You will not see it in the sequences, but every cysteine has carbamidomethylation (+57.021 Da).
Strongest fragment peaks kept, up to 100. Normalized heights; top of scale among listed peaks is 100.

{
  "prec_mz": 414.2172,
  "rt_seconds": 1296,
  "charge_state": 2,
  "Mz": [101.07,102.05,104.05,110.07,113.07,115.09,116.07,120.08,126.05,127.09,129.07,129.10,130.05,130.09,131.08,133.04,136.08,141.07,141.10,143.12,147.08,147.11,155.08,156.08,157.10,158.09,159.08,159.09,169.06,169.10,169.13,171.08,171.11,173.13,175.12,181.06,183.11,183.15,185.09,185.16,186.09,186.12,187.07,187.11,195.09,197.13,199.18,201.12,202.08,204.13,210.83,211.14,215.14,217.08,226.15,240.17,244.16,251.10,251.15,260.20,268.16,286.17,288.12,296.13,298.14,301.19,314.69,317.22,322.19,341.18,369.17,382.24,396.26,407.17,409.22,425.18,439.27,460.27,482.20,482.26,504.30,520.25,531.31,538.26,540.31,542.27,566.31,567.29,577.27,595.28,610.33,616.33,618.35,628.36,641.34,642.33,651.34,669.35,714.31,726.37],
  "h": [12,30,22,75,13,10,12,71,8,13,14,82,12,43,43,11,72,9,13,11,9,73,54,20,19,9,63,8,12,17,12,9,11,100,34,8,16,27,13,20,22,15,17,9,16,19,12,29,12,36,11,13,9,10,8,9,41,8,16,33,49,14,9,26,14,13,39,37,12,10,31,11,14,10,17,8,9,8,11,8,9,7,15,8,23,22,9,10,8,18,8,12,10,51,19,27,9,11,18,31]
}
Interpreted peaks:
ion	m/z
y3	382.24
y4	439.27
y5	540.31
y6	669.35
y7	726.37
b2	159.08
b3	288.12
y6-H2O	651.34
b2-H2O	141.07
a2	131.08
E immonium	102.05
H immonium	110.07
Top candidate: TGETGHLL
Probability: 80%

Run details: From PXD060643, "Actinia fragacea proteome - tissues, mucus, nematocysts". Organism(s): Actinia fragacea. Sample conditions: extract: SDT buffer protein extract, trypsin digest. Digested with trypsin. Source instrument: Q Exactive HF.